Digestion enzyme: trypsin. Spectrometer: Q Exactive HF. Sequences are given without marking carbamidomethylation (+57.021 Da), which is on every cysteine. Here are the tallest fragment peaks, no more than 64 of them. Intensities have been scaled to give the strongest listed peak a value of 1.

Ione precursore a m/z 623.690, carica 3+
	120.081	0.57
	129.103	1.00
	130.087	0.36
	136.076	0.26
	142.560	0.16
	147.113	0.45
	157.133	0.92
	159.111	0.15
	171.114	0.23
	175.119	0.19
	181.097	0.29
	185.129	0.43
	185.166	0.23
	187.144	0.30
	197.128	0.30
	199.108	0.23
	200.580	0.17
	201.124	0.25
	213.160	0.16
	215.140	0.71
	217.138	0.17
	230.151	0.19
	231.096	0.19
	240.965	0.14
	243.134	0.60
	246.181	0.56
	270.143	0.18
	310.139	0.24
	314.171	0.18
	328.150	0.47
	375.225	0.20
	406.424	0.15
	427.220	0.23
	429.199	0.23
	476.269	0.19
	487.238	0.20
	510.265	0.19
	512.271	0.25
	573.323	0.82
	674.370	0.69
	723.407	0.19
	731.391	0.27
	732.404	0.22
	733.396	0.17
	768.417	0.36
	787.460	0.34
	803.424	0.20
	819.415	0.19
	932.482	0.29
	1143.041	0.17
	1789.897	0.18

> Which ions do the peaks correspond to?
- 129.103: y1-H2O
- 130.087: y1-NH3
- 147.113: y1
- 215.140: a2
- 243.134: b2
- 246.181: y2
- 270.143: internal PAT
- 310.139: internal PTE-H2O
- 328.150: internal PTE
- 375.225: y3
- 427.220: internal PTEV
- 429.199: internal TPTE
- 476.269: y4
- 512.271: internal PATLE
- 573.323: y5
- 674.370: y6
- 723.407: b7-H2O
- 787.460: y7

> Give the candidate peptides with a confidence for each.
ELTKPATLEVITPTEVK (very high)

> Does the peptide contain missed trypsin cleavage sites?
There are none.

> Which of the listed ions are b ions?
b2.

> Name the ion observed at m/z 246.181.
The peak at m/z 246.181 is y2: the last 2 residues (VK), charge 1+.